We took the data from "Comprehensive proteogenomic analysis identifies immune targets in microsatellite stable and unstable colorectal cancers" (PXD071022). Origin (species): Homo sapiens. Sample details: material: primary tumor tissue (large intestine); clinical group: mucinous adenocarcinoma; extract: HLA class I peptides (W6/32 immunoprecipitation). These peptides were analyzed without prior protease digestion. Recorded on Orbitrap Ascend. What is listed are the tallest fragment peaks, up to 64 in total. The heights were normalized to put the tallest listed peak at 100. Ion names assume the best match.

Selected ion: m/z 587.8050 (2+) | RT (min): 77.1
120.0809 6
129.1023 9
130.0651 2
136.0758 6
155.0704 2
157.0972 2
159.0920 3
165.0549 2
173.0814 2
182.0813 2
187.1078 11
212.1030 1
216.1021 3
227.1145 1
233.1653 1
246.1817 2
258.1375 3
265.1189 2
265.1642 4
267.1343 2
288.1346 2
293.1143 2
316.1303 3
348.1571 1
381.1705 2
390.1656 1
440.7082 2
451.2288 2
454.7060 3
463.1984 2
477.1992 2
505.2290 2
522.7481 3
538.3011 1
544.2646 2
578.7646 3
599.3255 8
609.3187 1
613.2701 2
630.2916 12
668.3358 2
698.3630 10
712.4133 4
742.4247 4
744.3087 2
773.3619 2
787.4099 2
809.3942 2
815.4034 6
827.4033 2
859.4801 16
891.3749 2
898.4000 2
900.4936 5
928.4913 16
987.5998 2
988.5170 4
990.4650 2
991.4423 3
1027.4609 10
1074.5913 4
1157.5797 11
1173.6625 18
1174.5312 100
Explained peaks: 120.0809 = imm. F, 159.0920 = imm. W, 288.1346 = a2, 316.1303 = b2, 463.1984 = b3, 599.3255 = y5, 712.4133 = y6, 859.4801 = y7, 988.5170 = y8
Candidate: WEFISSHRI
Confidence: 90%
Modifications: none; Elemental formula: C55H79N15O14; Monoisotopic mass: 1173.5931 Da; Precursor mass error: +2.0 ppm; Bond coverage: 4 of 8; Source protein: Palmitoyltransferase ZDHHC12 (ZDHHC12, Q96GR4); Organism: Homo sapiens; Measured neutral mass: 1173.595 Da; Stretches of unproven order: S5-I9